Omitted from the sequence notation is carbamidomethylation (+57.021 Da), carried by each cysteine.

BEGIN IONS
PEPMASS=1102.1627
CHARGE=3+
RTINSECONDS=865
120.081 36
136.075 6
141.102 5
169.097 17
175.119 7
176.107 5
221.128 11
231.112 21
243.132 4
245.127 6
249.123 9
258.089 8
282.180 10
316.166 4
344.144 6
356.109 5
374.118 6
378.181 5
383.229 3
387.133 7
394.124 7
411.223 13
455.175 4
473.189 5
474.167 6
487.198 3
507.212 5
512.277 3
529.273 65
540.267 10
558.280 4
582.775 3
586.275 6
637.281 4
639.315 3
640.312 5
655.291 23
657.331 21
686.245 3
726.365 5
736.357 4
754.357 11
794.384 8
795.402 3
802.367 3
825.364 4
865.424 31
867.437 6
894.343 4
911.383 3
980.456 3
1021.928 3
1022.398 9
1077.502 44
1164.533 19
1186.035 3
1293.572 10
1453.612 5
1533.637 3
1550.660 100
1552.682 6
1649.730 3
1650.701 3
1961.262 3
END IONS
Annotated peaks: imm F 120.081, imm Y 136.075, internal-PA-28 141.102, internal-PA 169.097, y1 175.119, a2 221.128, b2-18 231.112, internal-LE 243.132, internal-FP 245.127, b2 249.123, internal-PC 258.089, internal-PAL 282.180, internal-FPA 316.166, internal-EDV 344.144, internal-EED-18 356.109, internal-EED 374.118, b3-18 378.181, internal-PCE 387.133, internal-YDD 394.124, internal-PALE 411.223, internal-EEDV 473.189, internal-PCES 474.167, y5 529.273, internal-PALEE 540.267, y11^2 582.775, y6-18 639.315, internal-PALEED 655.291, y6 657.331, internal-PCESPD 686.245, y7 794.384, y15^2 825.364, y8 865.424, y9 980.456, y18^2 1021.928, y10 1077.502, y11 1164.533, y12 1293.572, y13 1453.612, y14-17 1533.637, y14 1550.660, y15 1649.730
Rank 1: FTFPALEEDVIYDDVPCESPDAHQPGAER
Certainty: 99%
PTMs: only the fixed ones
Formula: C145H210N36O51S
Calculated monoisotopic mass: 3303.4666 Da
Intensity explained: 84%
Backbone bonds with an ion: 14 of 28
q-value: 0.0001
Precursor neutral mass: 3303.466 Da

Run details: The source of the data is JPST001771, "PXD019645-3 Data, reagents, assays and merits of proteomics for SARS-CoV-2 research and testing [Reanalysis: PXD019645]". Sample details: material: cells. enzyme=trypsin. Which instrument? Orbitrap Fusion Lumos.